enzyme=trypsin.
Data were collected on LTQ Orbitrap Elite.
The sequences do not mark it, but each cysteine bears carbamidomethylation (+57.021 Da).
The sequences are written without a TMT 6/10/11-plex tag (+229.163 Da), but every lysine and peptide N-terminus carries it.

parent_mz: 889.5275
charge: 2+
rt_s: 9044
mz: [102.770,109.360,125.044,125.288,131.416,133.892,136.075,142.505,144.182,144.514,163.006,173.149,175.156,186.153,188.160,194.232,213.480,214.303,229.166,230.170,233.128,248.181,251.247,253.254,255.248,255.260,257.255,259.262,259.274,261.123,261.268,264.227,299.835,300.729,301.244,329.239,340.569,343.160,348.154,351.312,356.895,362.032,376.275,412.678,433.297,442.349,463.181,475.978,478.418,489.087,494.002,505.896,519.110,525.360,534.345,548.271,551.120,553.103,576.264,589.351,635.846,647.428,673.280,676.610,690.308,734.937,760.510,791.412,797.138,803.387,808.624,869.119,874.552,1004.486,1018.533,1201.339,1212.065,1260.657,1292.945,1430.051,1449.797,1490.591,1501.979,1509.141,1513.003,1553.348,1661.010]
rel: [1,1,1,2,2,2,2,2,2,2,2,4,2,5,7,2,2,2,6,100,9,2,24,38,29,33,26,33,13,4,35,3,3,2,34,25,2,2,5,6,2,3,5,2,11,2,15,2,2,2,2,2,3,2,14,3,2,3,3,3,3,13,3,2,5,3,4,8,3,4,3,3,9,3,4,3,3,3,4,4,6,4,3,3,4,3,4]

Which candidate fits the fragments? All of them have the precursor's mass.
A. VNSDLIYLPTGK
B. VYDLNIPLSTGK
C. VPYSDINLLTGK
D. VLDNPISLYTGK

Answer: C
b and y ion matches: 5 for A, 5 for B, 11 for C and 5 for D.

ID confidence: 0.99
Fragment annotation:
136.075: imm(Y)
230.170: intact tag
301.244: a1+
329.239: b1+
343.160: internal DIN
348.154: internal PYS
376.275: y1+
433.297: y2+
463.181: internal PYSD
534.345: y3+
576.264: internal PYSDI
589.351: b3+
647.428: y4+
690.308: internal PYSDIN
760.510: y5+
791.412: b5+
874.552: y6+
1018.533: b7+
1449.797: y11+